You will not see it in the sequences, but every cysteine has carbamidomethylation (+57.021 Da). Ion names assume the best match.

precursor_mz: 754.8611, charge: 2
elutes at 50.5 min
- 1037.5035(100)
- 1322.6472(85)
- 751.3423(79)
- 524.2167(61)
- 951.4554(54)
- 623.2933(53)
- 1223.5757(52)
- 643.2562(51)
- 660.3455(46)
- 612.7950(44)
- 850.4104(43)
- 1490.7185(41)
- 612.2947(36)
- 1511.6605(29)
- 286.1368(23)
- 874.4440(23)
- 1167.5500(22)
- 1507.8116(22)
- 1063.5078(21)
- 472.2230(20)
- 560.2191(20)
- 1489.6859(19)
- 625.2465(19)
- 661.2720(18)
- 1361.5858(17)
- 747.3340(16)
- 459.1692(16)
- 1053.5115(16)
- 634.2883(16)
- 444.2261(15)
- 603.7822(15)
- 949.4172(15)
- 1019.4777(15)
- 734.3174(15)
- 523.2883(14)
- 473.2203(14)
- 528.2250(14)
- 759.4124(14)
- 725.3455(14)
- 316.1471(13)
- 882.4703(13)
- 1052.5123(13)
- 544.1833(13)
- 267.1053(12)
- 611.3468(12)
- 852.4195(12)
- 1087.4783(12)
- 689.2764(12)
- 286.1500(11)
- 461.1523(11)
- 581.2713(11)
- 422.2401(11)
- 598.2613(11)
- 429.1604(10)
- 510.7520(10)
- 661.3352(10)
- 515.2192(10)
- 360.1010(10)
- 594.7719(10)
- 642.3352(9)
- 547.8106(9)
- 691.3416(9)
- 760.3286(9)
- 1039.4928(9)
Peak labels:
- 286.1368: b3
- 422.2401: y3
- 444.2261: a4
- 472.2230: b4
- 510.7520: y8-NH3^2
- 523.2883: y4
- 603.7822: y9-NH3^2
- 612.2947: y9^2
- 612.7950: y9^2 13C
- 642.3352: y5-H2O
- 660.3455: y5
- 759.4124: y6
- 874.4440: y7
- 1019.4777: y8-H2O
- 1037.5035: y8
- 1087.4783: b9
- 1223.5757: y9
- 1322.6472: y10
Sequences that fit:
- GEVWYDVHTFQK, probability 0.99
Mods: none; Calculated mass: 1507.7096 Da; Explained intensity: 37%; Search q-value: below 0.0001; Stretches of unproven order: G1-E2, F10-K12
Likely also present: VDEDTTVQVDMMK [z=2] - b4 459.1692, y4 524.2167, b5 560.2191, y6 751.3423, y7 850.4104, y9 1052.5123

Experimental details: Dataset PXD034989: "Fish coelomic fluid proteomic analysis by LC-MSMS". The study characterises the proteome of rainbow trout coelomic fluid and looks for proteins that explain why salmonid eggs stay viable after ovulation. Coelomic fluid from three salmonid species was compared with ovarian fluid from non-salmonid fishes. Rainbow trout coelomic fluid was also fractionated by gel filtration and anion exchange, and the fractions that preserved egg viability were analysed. The digestion used trypsin. Recorded on timsTOF Pro.